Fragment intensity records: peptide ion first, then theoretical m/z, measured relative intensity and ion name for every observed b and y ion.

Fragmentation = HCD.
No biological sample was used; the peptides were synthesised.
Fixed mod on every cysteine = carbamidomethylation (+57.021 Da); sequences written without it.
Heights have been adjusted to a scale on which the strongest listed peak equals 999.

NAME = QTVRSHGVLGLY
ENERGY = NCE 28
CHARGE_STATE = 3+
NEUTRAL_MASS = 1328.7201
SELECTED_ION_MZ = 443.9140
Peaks
182.0812(722) "y1"
230.1135(10) "b2"
295.1652(24) "y2"
355.1906(26) "b6^2"
383.7014(446) "b7^2"
433.2356(351) "b8^2"
489.7776(198) "b9^2"
518.2883(999) "b10^2"
574.8304(86) "b11^2"
709.3740(32) "b6"
766.3954(51) "b7"
865.4639(31) "b8"
1035.5695(80) "b10"

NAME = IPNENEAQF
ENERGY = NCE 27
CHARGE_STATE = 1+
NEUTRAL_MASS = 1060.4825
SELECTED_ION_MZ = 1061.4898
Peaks
211.1441(83) "b2"
294.1448(113) "y2"
325.1870(108) "b3"
365.1819(31) "y3"
454.2296(319) "b4"
494.2245(29) "y4"
568.2725(358) "b5"
608.2675(64) "y5"
697.3151(999) "b6"
737.3101(47) "y6"
768.3522(821) "b7"
851.3530(121) "y7"
896.4108(860) "b8"
948.4058(743) "y8"

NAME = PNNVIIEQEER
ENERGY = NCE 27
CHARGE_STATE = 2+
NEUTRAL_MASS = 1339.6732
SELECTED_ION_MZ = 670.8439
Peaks
175.1190(99) "y1"
212.1030(325) "b2"
304.1616(87) "y2"
326.1459(453) "b3"
425.2143(597) "b4"
433.2041(37) "y3"
538.2984(230) "b5"
561.2627(128) "y4"
651.3824(67) "b6"
690.3053(313) "y5"
780.4250(19) "b7"
803.3893(688) "y6"
916.4734(999) "y7"
1015.5419(160) "y8"
1129.5848(273) "y9"
1166.5688(17) "b10"
1243.6277(114) "y10"

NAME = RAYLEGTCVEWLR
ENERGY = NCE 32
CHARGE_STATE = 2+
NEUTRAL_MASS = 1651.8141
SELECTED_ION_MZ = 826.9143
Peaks
175.1190(999) "y1"
474.2823(467) "y3"
633.3355(327) "b5"
1020.4931(408) "y8"
1179.5463(844) "b10"
1365.6256(206) "b11"
1425.6831(200) "y11"
1478.7097(262) "b12"
1496.7202(329) "y12"

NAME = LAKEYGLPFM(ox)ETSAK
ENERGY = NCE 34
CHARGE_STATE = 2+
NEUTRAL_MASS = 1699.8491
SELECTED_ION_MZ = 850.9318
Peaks
147.1128(237) "y1"
185.1284(164) "b2"
218.1499(169) "y2"
305.1819(261) "y3"
313.2234(201) "b3"
388.2211(39) "b7^2"
406.2296(408) "y4"
442.2660(925) "b4"
463.7180(48) "y8^2"
535.2722(218) "y5"
605.3293(154) "b5"
662.3508(204) "b6"
682.3076(137) "y6"
758.8712(92) "y13^2"
775.4349(237) "b7"
794.3898(29) "y14^2"
829.3760(98) "y7"
926.4288(999) "y8"
1039.5128(90) "y9"
1096.5343(301) "y10"
1259.5977(293) "y11"
1388.6403(123) "y12"

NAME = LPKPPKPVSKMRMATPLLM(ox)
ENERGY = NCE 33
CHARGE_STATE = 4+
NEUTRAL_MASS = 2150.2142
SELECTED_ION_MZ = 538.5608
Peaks
166.0532(999) "y1"
211.1441(213) "b2"
279.1373(227) "y2"
339.2391(166) "b3"
489.2741(47) "y4"
554.9897(231) "b15^3"
587.3406(262) "b16^3"
625.0353(138) "b17^3"
661.3589(56) "y6"
831.9810(212) "b15^2"
880.5073(58) "b16^2"
937.0494(402) "b17^2"

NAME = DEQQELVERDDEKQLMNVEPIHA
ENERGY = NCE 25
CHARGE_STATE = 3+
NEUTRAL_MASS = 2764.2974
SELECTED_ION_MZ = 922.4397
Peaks
227.1139(999) "y2"
245.0768(101) "b2"
373.1354(132) "b3"
437.2507(532) "y4"
501.1940(93) "b4"
566.2933(179) "y5"
630.2366(156) "b5"
640.3450(82) "y11^2"
665.3617(114) "y6"
704.8663(244) "y12^2"
762.3798(115) "y13^2"
779.4046(192) "y7"
807.8657(82) "b13^2"
871.8950(250) "b14^2"
910.4451(435) "y8"
928.4371(248) "b15^2"
1011.9993(98) "y17^2"
1023.5292(269) "y9"
1068.5414(96) "y18^2"
1100.5129(103) "b18^2"
1133.0626(141) "y19^2"
1151.5878(136) "y10"
1165.0343(257) "b19^2"
1270.1027(245) "b21^2"
1357.5867(91) "b11"